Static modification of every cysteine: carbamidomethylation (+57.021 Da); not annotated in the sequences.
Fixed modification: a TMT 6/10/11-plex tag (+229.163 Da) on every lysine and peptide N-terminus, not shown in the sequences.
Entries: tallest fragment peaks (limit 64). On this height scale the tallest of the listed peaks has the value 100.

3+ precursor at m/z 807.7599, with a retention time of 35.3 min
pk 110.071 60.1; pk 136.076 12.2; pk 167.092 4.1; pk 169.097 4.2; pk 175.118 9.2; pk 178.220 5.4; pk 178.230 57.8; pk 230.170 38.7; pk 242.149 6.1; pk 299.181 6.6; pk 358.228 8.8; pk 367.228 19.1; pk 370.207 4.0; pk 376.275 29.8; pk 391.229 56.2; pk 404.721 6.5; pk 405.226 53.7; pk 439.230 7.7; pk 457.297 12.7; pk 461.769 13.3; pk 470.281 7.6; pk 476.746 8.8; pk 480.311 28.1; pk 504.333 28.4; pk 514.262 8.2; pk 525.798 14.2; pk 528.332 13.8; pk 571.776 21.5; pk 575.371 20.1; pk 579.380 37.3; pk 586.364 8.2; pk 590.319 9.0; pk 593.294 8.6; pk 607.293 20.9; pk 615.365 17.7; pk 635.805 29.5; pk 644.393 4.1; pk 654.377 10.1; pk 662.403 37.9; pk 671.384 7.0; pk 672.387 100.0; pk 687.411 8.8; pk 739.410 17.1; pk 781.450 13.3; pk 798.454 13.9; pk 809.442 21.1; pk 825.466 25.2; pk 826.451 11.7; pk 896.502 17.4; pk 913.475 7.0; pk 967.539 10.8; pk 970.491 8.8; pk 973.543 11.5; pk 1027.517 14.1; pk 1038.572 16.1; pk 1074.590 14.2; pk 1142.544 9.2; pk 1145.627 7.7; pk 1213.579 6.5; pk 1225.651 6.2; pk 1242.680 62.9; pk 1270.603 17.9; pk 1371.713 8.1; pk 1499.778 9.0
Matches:
#1 HLVCSSGGN[+0.9840]AGIAAAYSAQK (0.99)
Calculated mass: 2420.2524 Da; Bond coverage: 18 of 19; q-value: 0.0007; Species: Rattus norvegicus; Observed mass: 2420.258 Da; Stretches of unproven order: none
Peak identities:
mz,ion
376.275,y1
504.333,y2
575.371,y3
662.403,y4
825.466,y5
896.502,y6
967.539,y7
1038.572,y8
367.228,b1
480.311,b2
579.380,b3
739.410,b4
370.207,b4 2+
913.475,b6
970.491,b7
1027.517,b8
514.262,b8 2+
1142.544,b9
571.776,b9 2+
1213.579,b10
607.293,b10 2+
1270.603,b11
635.805,b11 2+
644.393,y4-H2O
404.721,b5-H2O 2+
476.746,b7-H2O 2+
242.149,internal AGI
110.071,imm. H
136.076,imm. Y
230.170,whole tag

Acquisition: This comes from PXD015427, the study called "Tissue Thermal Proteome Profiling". Species of origin: Rattus norvegicus. The protease used was trypsin. Fragmentation: HCD; instrument: Q Exactive.